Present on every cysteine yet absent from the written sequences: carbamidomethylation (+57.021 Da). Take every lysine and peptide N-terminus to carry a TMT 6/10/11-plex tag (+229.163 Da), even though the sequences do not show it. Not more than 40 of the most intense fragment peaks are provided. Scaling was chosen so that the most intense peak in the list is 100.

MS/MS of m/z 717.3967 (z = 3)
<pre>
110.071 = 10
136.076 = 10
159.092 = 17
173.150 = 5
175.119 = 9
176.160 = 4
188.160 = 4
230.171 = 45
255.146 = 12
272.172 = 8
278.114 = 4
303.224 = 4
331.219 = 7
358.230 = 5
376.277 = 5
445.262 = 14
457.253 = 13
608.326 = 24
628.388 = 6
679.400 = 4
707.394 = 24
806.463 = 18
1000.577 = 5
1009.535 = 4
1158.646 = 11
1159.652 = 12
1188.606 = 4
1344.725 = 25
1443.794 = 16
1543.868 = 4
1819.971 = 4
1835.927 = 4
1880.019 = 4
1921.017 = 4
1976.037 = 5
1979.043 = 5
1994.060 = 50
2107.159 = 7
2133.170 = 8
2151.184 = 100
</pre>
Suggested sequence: TNYVVWGTGKEGQPR (prob. 99%)
Modifications: only the fixed ones
Formula: C91[13C]8H154N24[15N]2O27
Mass error: -0.1 ppm
Backbone bonds with an ion: 10 of 14
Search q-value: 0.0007
Protein's organism: Homo sapiens
Neutral mass: 2149.168 Da
Assigned peaks: y1 at 175.119, y2 at 272.172, y4 at 457.253, y7 at 1000.577, y9 at 1158.646, y10 at 1344.725, y11 at 1443.794, y14 at 1819.971, b1 at 331.219, b2 at 445.262, b3 at 608.326, b4 at 707.394, b5 at 806.463, y2-NH3 at 255.146, a1 at 303.224, a4 at 679.400, internal NY at 278.114, Y immonium at 136.076, W immonium at 159.092, whole tag at 230.171, y9 isotope at 1159.652

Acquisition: Organism of origin: Homo sapiens. Recorded for this sample: strain: iPSC line with NKX2-1 GFP and SFTPC tdTomato reporters; material: iPSC-derived alveolar epithelial type 2 cells; genotype: doxycycline-inducible KRAS G12D in AAVS1; extract: whole proteome; tmt mix: doxycycline vs vehicle. Digestion was done with trypsin. The mass spectrometer was Q Exactive HF-X. The peak lists were processed by MaxQuant, which moves fragments of known charge to their 1+ m/z.